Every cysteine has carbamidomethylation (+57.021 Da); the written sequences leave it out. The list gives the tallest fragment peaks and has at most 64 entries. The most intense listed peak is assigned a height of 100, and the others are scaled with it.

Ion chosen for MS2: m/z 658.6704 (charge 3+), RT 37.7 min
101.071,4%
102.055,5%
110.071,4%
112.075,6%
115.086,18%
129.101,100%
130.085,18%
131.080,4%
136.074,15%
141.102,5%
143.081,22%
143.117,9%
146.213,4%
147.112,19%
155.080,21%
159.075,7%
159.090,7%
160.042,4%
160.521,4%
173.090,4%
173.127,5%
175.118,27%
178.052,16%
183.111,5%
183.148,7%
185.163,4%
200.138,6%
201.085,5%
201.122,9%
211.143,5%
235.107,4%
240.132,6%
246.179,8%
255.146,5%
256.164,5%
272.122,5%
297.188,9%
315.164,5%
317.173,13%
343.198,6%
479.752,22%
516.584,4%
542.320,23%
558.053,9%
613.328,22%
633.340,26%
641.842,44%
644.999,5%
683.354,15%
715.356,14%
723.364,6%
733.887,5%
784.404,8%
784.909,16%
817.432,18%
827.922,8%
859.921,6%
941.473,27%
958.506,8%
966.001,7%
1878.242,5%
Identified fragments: 175.118 is y1; 633.340 is y5; 317.173 is y5(2+); 958.506 is y8; 479.752 is y8(2+); 613.328 is y11(2+); 641.842 is y12(2+); 715.356 is y13(2+); 859.921 is y16(2+); 143.081 is b2; 256.164 is b3; 343.198 is b4; 941.473 is y8-17; 827.922 is y16-64(2+); 115.086 is a2
Match: AALSTTM(ox)GPGIPLDSNRTR, probability 0.99
Formula: C81H140N26O29S; Precursor error: -5.4 ppm; Intensity explained: 36%; Bonds covered: 9 of 18; Protein match: Large ribosomal subunit protein uL1 (rplA, P48950); Taxon: Streptomyces coelicolor; Neutral mass: 1972.989 Da; Order taken from the database: P9-I11, P12-D14, S15-T18

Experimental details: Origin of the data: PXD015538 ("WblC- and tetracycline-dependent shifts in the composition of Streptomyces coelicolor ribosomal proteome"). Sample organism: Streptomyces coelicolor A3(2). Experimental condition: strain: A3(2); material: 70S ribosome fraction; genotype: wblC deletion mutant; treatment: tetracycline; dose: 0.25 µg/ml; time: 2 h. Cleavage enzyme: trypsin. Peptides were fragmented with HCD and the spectra were recorded on Q Exactive.